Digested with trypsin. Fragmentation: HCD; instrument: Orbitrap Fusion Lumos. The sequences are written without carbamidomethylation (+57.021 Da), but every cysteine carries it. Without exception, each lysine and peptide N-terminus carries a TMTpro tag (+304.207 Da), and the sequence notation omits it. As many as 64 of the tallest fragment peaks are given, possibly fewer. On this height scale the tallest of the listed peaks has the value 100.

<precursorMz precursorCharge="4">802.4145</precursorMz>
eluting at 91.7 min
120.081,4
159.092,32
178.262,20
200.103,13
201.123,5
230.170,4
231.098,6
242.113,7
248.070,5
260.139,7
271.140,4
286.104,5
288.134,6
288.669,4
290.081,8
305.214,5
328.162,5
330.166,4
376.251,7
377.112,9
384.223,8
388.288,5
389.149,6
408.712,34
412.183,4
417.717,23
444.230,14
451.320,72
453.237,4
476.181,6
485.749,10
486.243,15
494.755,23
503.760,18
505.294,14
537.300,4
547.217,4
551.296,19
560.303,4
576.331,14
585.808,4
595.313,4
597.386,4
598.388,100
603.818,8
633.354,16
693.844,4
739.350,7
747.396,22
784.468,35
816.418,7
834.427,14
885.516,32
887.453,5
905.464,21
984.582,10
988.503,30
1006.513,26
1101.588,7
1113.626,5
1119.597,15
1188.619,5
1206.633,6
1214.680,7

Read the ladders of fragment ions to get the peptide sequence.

In neutral form, the 4+ precursor at m/z 802.4145 has a mass of 3205.629 Da.

From a start of water plus a proton (19.018), the y ions read from the C-terminal end:
y1 451.320: +432.302 = K(+304.21)
y2 598.388: +147.068 = F
y3 784.468: +186.080 = W
y4 885.516: +101.048 = T
y5 984.582: +99.066 = V
y6 1113.626: +129.044 = E
y7 1214.680: +101.054 = T
Gap from the last y ion to MH+: 1991.96 = a gap (residues unknown)

The b ladder begins at 1.007 (a proton) and is read from the N-terminus:
b1 376.251: +375.244 = A with the terminal +304.21
b2 505.294: +129.043 = E
b3 576.331: +71.037 = A
b4 633.354: +57.023 = G
b5 747.396: +114.042 = N
b6 834.427: +87.031 = S
b7 905.464: +71.037 = A
b8 1006.513: +101.049 = T
b9 1119.597: +113.084 = L/I
b10 1206.633: +87.036 = S

Across the two ladders, b 1206.633 to the complement of y 1214.680: 786.33 = a gap (residues unknown)

Reading, N- to C-terminus: AEAGNSATLS(786.33 Da)TEVTWFK (unresolved stretches are given as masses). L is written for L/I.

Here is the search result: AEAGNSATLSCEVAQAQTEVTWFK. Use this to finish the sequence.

786.33: C(+57.02)EVAQAQ, 786.333 by calculation
The whole peptide comes to 3205.621 Da, against 3205.629 measured.

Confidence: 99%
Fragment assignments: y1 = 451.320, y2 = 598.388, y3 = 784.468, y4 = 885.516, y5 = 984.582, y6 = 1113.626, y7 = 1214.680, b1 = 376.251, b2 = 505.294, b3 = 576.331, b4 = 633.354, b5 = 747.396, b6 = 834.427, b7 = 905.464, b8 = 1006.513, b9 = 1119.597, b10 = 1206.633, y3-17^2 = 384.223, b6-18 = 816.418, b7-18 = 887.453, b8-18 = 988.503, b9-18 = 1101.588, b10-18 = 1188.619, internal-AQ = 200.103, internal-LS = 201.123, internal-TE = 231.098, internal-SC = 248.070, internal-TW-28 = 260.139, internal-AQA = 271.140, internal-TW = 288.134, internal-CE = 290.081, internal-QAQ = 328.162, internal-TEV = 330.166, internal-SCE = 377.112, internal-CEV = 389.149, internal-SCEV = 476.181, imm F = 120.081, imm W = 159.092, tag ion = 305.214